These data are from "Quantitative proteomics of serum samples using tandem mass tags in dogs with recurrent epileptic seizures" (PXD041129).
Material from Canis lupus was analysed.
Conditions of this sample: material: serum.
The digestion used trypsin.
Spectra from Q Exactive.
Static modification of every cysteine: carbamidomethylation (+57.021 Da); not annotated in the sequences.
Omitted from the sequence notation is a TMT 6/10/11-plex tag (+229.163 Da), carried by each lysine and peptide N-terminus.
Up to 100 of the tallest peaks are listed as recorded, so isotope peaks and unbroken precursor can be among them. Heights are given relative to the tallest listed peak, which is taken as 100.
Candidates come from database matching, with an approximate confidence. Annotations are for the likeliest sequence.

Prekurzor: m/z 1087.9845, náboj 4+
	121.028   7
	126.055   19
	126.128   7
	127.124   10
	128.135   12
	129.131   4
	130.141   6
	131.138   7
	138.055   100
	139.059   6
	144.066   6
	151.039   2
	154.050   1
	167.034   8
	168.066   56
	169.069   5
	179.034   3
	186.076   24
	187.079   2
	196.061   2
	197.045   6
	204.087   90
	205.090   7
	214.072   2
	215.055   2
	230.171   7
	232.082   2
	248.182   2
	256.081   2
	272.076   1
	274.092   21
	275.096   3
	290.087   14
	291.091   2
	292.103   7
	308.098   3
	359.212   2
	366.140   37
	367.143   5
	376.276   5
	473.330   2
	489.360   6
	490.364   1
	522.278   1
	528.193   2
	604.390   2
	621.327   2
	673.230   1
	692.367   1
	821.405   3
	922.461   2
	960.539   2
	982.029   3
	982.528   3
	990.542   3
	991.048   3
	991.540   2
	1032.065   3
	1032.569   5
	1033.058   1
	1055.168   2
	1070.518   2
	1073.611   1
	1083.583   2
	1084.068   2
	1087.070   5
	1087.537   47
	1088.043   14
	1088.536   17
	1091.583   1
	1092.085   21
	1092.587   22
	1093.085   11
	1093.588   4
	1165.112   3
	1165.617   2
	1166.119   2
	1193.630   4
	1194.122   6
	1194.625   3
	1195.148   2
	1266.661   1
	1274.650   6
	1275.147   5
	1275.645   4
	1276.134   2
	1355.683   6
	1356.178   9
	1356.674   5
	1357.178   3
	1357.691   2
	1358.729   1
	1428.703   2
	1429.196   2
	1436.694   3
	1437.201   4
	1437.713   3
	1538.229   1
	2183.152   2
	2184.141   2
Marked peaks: 126.128 -> tag reporter; 127.124 -> tag reporter; 128.135 -> tag reporter; 129.131 -> tag reporter; 130.141 -> tag reporter; 131.138 -> tag reporter; 138.055 -> oxonium HexNAc fragment; 139.059 -> oxonium HexNAc fragment isotope; 144.066 -> oxonium HexNAc fragment; 168.066 -> oxonium HexNAc-2H2O; 169.069 -> oxonium HexNAc-2H2O isotope; 186.076 -> oxonium HexNAc-H2O; 187.079 -> oxonium HexNAc-H2O isotope; 204.087 -> oxonium HexNAc; 205.090 -> oxonium HexNAc isotope; 230.171 -> tag ion; 274.092 -> oxonium NeuAc-H2O; 275.096 -> oxonium NeuAc-H2O isotope; 290.087 -> oxonium NeuGc-H2O; 291.091 -> oxonium NeuGc-H2O isotope; 292.103 -> oxonium NeuAc; 308.098 -> oxonium NeuGc; 366.140 -> oxonium HexHexNAc; 367.143 -> oxonium HexHexNAc isotope; 376.276 -> y1; 489.360 -> y2; 490.364 -> y2 isotope; 522.278 -> b2; 528.193 -> oxonium Hex2HexNAc; 604.390 -> y3; 960.539 -> y6; 990.542 -> Y0++; 991.048 -> Y0++ isotope; 1073.611 -> y7; 1092.085 -> Y1++; 1092.587 -> Y1++ isotope; 1093.085 -> Y1++ 2nd isotope; 1093.588 -> Y1++ 3rd isotope; 1165.112 -> Y1+Fuc++; 1165.617 -> Y1+Fuc++ isotope; 1166.119 -> Y1+Fuc++ 2nd isotope; 1193.630 -> Y2++; 1194.122 -> Y2++ isotope; 1194.625 -> Y2++ 2nd isotope; 1266.661 -> Y2+Fuc++; 1274.650 -> Y3++; 1275.147 -> Y3++ isotope; 1275.645 -> Y3++ 2nd isotope; 1355.683 -> Y4++; 1356.178 -> Y4++ isotope; 1356.674 -> Y4++ 2nd isotope; 1357.178 -> Y4++ 3rd isotope; 1436.694 -> Y5++; 1437.201 -> Y5++ isotope; 1437.713 -> Y5++ 2nd isotope; 2183.152 -> Y1; 2184.141 -> Y1 isotope
Proposed sequence: YEN[+2366.8253]LSAINNQDIK via the M+2 peak
Probability: 90%
Matched intensity: 75%; Precursor neutral mass: 4347.909 Da (M+2 peak); Residues whose order the peaks leave open: Y1-E2, N3-A6, N8-Q10